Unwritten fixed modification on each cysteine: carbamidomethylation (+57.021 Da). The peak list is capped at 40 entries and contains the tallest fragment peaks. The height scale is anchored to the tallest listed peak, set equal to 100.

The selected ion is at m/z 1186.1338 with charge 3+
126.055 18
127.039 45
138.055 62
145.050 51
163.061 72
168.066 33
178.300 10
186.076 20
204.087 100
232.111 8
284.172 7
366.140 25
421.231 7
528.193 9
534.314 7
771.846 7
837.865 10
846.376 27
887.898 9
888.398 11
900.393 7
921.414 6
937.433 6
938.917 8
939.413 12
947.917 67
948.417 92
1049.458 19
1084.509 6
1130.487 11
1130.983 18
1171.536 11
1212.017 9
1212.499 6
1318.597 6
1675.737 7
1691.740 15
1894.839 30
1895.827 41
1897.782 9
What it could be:
#1 CVN[Glycan:HexNAc2Hex9]FSFCQDLHHK	90%
Modifications: an N-glycan of composition HexNAc2Hex9 on N3
Elemental formula: C143H222N24O76S2
Calculated mass: 3555.3686 Da
Precursor mass error: +3.1 ppm
Neutral mass: 3555.380 Da
Order taken from the database: C1-N3, C7-D9, H12-K13
Annotation: y2 +HK at 284.17, y3 +H at 421.23, y4 +L at 534.31, y7 +CQD at 937.43, y8 +F at 1084.51, y9 +S at 1171.54, y10 +F at 1318.60, a2 at 232.11, HexNAc fragment at 138.06, HexNAc-2H2O at 168.07, HexNAc-H2O at 186.08, HexNAc at 204.09, HexHexNAc at 366.14, Hex2HexNAc at 528.19, Y0++ at 846.38, Y1++ at 947.92, Y2++ at 1049.46, Y3++ at 1130.49, Y0 at 1691.74, Y1 at 1894.84, Y1++ M+1 at 948.42, Y3++ M+1 at 1130.98, Y1 M+1 at 1895.83

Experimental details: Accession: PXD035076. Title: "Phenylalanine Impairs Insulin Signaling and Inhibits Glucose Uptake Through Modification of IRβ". Species sampled: Homo sapiens. The sample: strain: HepG2; material: cells; genotype: ectopic expression of FLAG-tagged insulin receptor; extract: anti-FLAG immunoprecipitation of insulin receptor, on-bead trypsin digest. Proteins were digested with trypsin. Instrument and fragmentation method: Orbitrap Fusion Lumos, HCD.